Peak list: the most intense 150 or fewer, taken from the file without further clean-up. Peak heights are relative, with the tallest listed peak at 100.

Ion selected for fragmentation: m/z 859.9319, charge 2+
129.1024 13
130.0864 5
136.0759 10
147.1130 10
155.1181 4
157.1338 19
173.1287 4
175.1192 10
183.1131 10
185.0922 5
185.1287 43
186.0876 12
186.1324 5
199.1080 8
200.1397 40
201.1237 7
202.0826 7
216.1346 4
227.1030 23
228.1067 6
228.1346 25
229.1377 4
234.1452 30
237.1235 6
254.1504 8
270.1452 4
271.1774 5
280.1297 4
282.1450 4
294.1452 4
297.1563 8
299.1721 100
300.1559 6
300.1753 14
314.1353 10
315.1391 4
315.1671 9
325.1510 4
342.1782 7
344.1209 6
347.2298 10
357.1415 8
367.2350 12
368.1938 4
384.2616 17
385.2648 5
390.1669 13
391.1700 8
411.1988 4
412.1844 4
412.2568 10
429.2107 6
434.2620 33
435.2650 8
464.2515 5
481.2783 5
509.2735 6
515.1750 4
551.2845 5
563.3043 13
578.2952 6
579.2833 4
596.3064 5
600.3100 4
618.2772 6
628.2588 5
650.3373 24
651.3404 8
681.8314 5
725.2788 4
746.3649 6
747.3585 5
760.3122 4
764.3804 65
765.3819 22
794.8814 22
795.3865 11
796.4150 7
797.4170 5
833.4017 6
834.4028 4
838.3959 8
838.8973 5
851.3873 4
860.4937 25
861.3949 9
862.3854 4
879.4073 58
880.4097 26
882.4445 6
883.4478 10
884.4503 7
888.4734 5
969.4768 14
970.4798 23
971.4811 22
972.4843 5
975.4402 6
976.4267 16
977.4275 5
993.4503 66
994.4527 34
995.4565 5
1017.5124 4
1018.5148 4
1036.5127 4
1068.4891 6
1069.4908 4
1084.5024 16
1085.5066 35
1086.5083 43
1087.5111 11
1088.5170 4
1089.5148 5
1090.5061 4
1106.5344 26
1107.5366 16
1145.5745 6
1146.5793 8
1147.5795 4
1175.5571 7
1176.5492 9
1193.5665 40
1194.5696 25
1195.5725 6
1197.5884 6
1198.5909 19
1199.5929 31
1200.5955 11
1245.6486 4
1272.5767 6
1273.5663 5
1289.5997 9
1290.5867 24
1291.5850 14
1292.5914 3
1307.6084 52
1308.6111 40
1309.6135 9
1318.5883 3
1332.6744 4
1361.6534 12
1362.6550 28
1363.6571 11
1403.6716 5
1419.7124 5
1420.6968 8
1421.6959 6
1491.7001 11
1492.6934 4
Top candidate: LANINSLNN[+0.9840]NSESLSK (strong)
Modified residues: deamidation on N9
Formula: C70H119N21O29
Precursor error: +0.6 ppm
Share of listed intensity explained: 63%
Cleavages seen: 14 of 15
Residues whose order the peaks leave open: L1-A2
Fragment assignments:
  299.1721 b3
  993.4503 y9
  764.3804 y7
  879.4073 y8
  1307.6084 y12
  185.1287 b2
  1308.6111 y12 isotope
  1193.5665 y11
  200.1397 int. NI-CO
  994.4527 y9 isotope
  434.2620 y4
  234.1452 y2
  1106.5344 y10
  880.4097 y8 isotope
  1194.5696 y11 isotope
  228.1346 int. NI
  1290.5867 y12-NH3
  650.3373 y6
  794.8814 y15-NH3^2+
  765.3819 y7 isotope
  157.1338 a2
  384.2616 a4
  1107.5366 y10 isotope
  976.4267 y9-NH3
  300.1753 b3 isotope
  1291.5850 y12-NH3 isotope
  129.1024 y1-H2O
  563.3043 y5
  186.0876 int. AN
  795.3865 y15-NH3^2+ isotope
  183.1131 int. SL-H2O
  412.2568 b4
  147.1130 y1
  347.2298 y3
  315.1671 int. INS
  1309.6135 y12 2nd isotope
  1176.5492 y11-NH3
  1289.5997 y12-H2O
  651.3404 y6 isotope
  1420.6968 y13
  435.2650 y4 isotope
  297.1563 int. INS-H2O
  202.0826 int. NS
  342.1782 int. NIN
  201.1237 int. SL
  1175.5571 y11-H2O
  975.4402 y9-H2O
  429.2107 int. NINS
  1421.6959 y13 isotope
  344.1209 int. NN[+0.9840]N
  1195.5725 y11 2nd isotope
  509.2735 b5-NH3
  746.3649 y7-H2O
  1089.5148 y10-NH3
  995.4565 y9 2nd isotope
  977.4275 y9-NH3 isotope
  747.3585 y7-NH3
  1403.6716 y13-NH3
  271.1774 a3
  596.3064 b6-NH3
  130.0864 y1-NH3
  186.1324 b2 isotope
  385.2648 a4 isotope
  862.3854 y8-NH3
  216.1346 y2-H2O
  282.1450 b3-NH3
  229.1377 int. NI isotope
  173.1287 int. SL-CO
  1090.5061 y10-NH3 isotope
  1292.5914 y12-NH3 2nd isotope

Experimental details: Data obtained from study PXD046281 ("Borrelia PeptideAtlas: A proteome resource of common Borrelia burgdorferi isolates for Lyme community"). organism=Borreliella burgdorferi. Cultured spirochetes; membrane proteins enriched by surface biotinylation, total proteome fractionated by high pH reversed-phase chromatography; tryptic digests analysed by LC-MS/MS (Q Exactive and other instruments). Conditions of this sample: run type: fraction series; strain: B31-5A4; extract: total proteome, high pH reversed-phase fractionation; fraction: fraction 11.